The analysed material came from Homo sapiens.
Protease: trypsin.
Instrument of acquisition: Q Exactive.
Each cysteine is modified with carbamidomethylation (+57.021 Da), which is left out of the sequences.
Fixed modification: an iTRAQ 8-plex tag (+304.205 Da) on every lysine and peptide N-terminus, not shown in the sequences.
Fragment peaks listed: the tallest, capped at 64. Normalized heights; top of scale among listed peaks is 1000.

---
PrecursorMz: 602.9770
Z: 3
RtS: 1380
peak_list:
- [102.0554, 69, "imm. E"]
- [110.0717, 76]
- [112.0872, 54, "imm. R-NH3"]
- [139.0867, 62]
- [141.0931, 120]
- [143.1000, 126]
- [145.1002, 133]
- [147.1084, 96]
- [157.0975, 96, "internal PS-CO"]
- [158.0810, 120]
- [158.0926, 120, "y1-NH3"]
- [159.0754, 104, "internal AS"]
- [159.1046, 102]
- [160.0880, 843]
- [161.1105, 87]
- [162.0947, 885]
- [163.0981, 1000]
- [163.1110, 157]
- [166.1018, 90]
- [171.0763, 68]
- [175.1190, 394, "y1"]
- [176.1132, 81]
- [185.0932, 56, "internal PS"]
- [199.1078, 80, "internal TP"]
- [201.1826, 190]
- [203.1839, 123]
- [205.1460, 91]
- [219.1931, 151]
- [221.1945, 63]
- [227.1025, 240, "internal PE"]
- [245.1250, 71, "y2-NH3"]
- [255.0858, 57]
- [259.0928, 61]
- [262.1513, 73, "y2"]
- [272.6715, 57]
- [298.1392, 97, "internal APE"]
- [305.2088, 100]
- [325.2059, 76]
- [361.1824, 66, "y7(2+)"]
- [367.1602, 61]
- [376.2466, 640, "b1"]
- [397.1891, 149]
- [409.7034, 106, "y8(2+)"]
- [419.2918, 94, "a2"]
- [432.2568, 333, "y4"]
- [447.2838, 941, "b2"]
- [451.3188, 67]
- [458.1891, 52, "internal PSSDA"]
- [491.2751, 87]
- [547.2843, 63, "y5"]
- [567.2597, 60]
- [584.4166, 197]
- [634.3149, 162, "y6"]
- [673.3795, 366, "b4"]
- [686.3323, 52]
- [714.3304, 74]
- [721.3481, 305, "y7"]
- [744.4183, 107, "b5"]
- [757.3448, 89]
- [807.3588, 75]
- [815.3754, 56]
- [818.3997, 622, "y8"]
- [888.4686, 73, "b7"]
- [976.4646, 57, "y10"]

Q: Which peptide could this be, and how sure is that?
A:
* AAPEASGTPSSDAVSR 99%

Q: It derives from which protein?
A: Coronin-1A (CORO1A, P31146), residues 417 to 432.

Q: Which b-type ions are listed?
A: b1, b2, b4, b5 and b7.

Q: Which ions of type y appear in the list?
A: y1, y2, y4, y5, y6, y7, y8 and y10.

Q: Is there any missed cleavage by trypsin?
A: No missed cleavages.